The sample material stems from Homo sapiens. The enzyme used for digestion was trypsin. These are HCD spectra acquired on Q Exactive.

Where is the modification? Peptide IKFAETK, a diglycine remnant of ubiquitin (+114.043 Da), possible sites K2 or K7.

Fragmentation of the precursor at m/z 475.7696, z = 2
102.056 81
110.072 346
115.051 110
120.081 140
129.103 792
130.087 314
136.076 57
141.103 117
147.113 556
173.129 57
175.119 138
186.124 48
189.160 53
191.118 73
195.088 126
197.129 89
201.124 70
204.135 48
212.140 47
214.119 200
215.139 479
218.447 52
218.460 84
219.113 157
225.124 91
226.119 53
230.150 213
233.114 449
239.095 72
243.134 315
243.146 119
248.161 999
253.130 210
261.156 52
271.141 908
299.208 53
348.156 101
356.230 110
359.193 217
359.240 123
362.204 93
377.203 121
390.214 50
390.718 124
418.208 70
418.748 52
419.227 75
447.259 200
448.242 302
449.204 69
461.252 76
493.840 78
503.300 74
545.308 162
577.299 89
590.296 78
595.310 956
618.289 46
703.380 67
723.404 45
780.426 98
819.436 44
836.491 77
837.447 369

The observation of y1 at 147.113, y2 at 248.161 and y5 at 595.310 is consistent with K2 and inconsistent with K7. It sits on K2: IK[GG]FAETK.

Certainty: 99%
Peak identities: 102.056 = immonium E, 120.081 = immonium F, 129.103 = y1-18, 130.087 = y1-17, 147.113 = y1, 230.150 = y2-18, 248.161 = y2, 348.156 = int(FAE), 356.230 = b2, 359.193 = y3-18, 377.203 = y3, 419.227 = y6^2, 448.242 = y4, 449.204 = int(FAET), 461.252 = int(K[GG]FA), 503.300 = b3, 577.299 = y5-18, 590.296 = int(K[GG]FAE), 595.310 = y5, 703.380 = b5, 819.436 = y6-18, 837.447 = y6